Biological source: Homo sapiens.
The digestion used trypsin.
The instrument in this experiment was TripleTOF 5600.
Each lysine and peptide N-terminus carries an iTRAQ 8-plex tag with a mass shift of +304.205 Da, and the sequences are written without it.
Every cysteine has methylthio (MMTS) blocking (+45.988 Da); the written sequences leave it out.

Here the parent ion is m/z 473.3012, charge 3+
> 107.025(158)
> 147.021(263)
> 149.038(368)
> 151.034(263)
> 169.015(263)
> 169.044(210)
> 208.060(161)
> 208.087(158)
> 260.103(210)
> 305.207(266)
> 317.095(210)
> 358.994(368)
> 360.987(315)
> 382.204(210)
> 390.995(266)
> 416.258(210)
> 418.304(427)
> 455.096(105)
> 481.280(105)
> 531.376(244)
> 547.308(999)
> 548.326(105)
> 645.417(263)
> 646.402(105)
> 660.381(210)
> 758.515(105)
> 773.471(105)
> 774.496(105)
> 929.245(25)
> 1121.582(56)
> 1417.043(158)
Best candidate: LLNILMQLR, 0.99
Mods: only the fixed ones
Precursor mass error: +1.7 ppm
Matched intensity: 37%
Ion assignments: 416.258 y3; 547.308 y4; 660.381 y5; 773.471 y6; 418.304 b1; 531.376 b2; 645.417 b3; 758.515 b4